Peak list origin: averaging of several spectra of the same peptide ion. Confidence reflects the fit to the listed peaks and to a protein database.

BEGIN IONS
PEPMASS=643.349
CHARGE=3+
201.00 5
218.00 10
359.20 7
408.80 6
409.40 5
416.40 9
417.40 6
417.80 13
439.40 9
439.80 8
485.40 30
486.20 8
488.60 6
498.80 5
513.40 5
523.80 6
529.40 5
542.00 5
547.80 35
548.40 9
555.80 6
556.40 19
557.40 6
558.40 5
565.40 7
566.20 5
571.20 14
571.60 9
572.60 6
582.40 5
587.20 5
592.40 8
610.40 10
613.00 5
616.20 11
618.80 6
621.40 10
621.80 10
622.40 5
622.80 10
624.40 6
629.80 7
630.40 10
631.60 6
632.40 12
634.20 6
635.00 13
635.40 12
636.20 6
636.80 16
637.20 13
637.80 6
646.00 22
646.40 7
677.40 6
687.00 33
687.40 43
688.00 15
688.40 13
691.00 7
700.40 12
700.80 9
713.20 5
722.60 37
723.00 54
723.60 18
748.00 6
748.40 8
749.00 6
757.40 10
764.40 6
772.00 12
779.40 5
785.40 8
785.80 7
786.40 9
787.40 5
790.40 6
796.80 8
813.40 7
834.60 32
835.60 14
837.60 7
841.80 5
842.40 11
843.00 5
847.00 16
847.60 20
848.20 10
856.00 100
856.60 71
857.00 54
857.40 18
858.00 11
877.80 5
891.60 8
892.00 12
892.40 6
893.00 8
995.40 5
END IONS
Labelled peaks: 359.20 [y3+] | 416.40 [y4+] | 529.40 [y5+] | 630.40 [y6+] | 687.40 [y7+] | 834.60 [y8+] | 417.80 [y8++] | 687.00 [y13++] | 722.60 [y14++] | 772.00 [y15++] | 856.00 [y17++] | 218.00 [b2+] | 485.40 [b5+] | 556.40 [b6+] | 995.40 [b10+] | 547.80 [b11++] | 621.40 [b12++] | 700.40 [b14++] | 785.40 [b16++] | 842.40 [b17++] | 635.40 [b7-H2O+] | 486.20 [b5+ iso1] | 557.40 [b6+ iso1] | 835.60 [y8+ iso1]
Match: GC(+57.02)PAVAPIDNVFGTLGLVK
P(correct): 99%
Elemental formula: C87H142N22O25S; Matched intensity: 38%

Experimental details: Origin (species): Danio rerio. Fragment ions were generated by CID. Expect fragment mass errors of up to 0.5 m/z.